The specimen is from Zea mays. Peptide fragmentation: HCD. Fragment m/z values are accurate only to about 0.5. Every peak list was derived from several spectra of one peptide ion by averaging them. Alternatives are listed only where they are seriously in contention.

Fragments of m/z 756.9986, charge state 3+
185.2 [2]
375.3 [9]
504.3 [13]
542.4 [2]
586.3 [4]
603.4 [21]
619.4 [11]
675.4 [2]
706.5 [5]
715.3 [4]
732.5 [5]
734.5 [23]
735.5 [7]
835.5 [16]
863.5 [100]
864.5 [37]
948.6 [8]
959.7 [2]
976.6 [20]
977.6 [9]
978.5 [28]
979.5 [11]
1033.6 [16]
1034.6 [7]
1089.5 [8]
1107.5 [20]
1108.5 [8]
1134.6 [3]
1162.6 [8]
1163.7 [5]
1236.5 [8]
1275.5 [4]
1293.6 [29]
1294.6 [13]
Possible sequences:
1) FREAVMEIGEEDDEDEVEK: 99%
Modified residues: none
Formula: C94H145N23O40S
Monoisotopic mass: 2267.9740 Da
Intensity explained: 87%
Cleavages seen: 8 of 18
Fragment matches:
* 375.3 = y3
* 619.4 = y5
* 978.5 = y8
* 1107.5 = y9
* 1236.5 = y10
* 1293.6 = y11
* 603.4 = b5
* 734.5 = b6
* 976.6 = b8
* 1033.6 = b9
* 1162.6 = b10
* 1089.5 = y9-H2O
* 1275.5 = y11-H2O
* 586.3 = b5-NH3
* 706.5 = a6
* 835.5 = a7
* 1134.6 = a10
* 504.3 = y4 or b4
* 863.5 = b7 or y7
* 735.5 = b6 M+1
* 977.6 = b8 M+1
* 979.5 = y8 M+1
* 1034.6 = b9 M+1
* 1108.5 = y9 M+1
* 1163.7 = b10 M+1
* 1294.6 = y11 M+1